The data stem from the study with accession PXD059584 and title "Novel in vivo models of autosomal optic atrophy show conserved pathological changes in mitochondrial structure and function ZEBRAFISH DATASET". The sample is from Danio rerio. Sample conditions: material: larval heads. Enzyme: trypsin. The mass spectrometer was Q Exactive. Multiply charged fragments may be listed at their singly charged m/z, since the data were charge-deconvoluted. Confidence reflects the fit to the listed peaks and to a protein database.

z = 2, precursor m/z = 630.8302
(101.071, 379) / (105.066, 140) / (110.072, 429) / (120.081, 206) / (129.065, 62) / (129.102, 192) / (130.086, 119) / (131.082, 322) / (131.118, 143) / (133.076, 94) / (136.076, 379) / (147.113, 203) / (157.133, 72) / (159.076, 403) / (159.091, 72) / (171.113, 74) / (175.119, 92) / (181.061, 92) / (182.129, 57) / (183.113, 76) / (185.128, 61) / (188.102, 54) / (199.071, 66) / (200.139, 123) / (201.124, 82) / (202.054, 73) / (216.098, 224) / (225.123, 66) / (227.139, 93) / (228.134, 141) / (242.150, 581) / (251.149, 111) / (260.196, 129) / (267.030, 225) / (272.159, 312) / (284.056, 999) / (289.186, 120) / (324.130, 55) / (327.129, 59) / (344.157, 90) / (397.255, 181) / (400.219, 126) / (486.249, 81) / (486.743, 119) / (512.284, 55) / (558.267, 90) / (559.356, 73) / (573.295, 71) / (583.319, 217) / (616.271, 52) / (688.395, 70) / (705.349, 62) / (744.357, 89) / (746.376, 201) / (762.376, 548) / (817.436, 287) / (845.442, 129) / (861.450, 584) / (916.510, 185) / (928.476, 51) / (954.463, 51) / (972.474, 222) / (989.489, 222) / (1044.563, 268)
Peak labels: none made
Best match: unknown
Observed mass: 1259.646 Da